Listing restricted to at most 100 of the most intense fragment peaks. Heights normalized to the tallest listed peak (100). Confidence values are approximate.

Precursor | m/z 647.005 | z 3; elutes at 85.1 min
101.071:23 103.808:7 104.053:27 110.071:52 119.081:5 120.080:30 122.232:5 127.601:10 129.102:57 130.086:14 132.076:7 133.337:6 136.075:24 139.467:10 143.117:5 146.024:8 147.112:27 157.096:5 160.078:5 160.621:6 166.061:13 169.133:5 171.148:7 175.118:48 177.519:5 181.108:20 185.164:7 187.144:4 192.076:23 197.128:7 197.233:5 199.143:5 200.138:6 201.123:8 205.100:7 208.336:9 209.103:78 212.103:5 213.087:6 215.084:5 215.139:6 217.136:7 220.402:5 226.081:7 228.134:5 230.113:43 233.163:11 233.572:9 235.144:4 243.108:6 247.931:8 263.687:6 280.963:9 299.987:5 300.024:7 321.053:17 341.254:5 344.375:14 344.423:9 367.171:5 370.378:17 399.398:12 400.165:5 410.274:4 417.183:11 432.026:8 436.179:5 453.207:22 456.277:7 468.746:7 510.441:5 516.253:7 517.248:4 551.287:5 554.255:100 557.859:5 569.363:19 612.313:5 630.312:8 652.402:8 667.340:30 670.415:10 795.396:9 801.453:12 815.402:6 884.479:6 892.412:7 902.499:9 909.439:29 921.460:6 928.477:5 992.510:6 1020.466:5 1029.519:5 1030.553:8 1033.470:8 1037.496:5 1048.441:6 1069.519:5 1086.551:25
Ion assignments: 554.255 = y4; 175.118 = y1; 667.340 = y5; 909.439 = y7; 104.053 = M immonium; 136.075 = Y immonium; 101.071 = Q immonium; 453.207 = y3; 569.363 = b5; 801.453 = b7; 670.415 = b6; 795.396 = y6; 902.499 = b8; 1030.553 = b9; 652.402 = b6-H2O; 892.412 = y7-NH3; 456.277 = b4; 884.479 = b8-H2O; 1020.466 = y8-NH3; 341.254 = b3; 1037.496 = y8; 436.179 = y3-NH3
Best hit: KLVDITMTQNQITYDR - 0.99
Calculated monoisotopic mass: 1937.9881 Da
Share of listed intensity explained: 33%
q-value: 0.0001
Protein: Arginine--tRNA ligase (argS, Q8XCH2)
Residues: 230-245
Observed mass: 1937.993 Da
Order not fixed by the main ion series: K1-V3, Y14-D15

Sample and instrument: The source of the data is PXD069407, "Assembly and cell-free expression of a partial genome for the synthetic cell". Conditions of this sample: material: cell-free expression reaction (PURE system); time: 16 h at 37 °C; extract: tryptic digest. Proteolytic enzyme: trypsin. The spectra were recorded on Q Exactive.